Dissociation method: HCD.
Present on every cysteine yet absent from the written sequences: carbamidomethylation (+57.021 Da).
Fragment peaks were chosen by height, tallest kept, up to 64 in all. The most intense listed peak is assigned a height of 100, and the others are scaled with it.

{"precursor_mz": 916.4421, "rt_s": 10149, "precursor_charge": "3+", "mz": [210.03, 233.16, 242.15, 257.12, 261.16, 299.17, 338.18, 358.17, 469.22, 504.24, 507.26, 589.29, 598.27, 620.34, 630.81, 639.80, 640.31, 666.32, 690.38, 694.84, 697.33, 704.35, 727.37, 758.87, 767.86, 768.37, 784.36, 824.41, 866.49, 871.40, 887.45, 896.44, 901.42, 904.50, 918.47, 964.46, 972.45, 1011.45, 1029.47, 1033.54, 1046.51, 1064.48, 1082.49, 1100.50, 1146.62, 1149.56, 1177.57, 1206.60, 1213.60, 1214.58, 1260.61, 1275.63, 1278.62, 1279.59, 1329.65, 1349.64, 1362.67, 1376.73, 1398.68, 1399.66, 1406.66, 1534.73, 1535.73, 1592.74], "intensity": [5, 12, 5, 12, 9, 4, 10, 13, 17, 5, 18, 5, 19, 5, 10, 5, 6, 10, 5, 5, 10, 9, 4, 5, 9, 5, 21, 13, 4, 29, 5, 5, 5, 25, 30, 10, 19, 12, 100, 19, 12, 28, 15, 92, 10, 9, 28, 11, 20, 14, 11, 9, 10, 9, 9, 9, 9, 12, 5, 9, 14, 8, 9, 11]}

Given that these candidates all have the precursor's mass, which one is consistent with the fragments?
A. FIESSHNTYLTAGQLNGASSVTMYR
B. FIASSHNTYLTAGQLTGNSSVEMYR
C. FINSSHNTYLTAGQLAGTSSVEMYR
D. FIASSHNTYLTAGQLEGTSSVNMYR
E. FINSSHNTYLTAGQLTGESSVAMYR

C - FINSSHNTYLTAGQLAGTSSVEMYR.

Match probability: 0.99
Matched peaks: y9 at 1029.47 | y10 at 1100.50 | y7 at 871.40 | b10 at 1177.57 | b9 at 1064.48 | y6 at 784.36 | y11 at 1213.60 | y4 at 598.27 | y8 at 972.45 | y3 at 469.22 | y10-H2O at 1082.49 | b13 at 1406.66 | b15++ at 824.41 | b3-NH3 at 358.17 | a2 at 233.16 | internal AGQ at 257.12 | y9-H2O at 1011.45 | b11-H2O at 1260.61 | y5 at 697.33 | b11 at 1278.62 | b11-H2O++ at 630.81 | b12-H2O++ at 666.32 | y2 at 338.18 | b12 at 1349.64 | b14 13C at 1535.73 | b2 at 261.16 | b14++ at 767.86 | b14 at 1534.73 | b11++ 13C at 640.31 | b11++ at 639.80 | b14-H2O++ at 758.87 | b8 at 901.42 | y13 at 1398.68 | b10++ at 589.29 | b13-H2O++ at 694.84 | internal QL at 242.15 | internal GQL at 299.17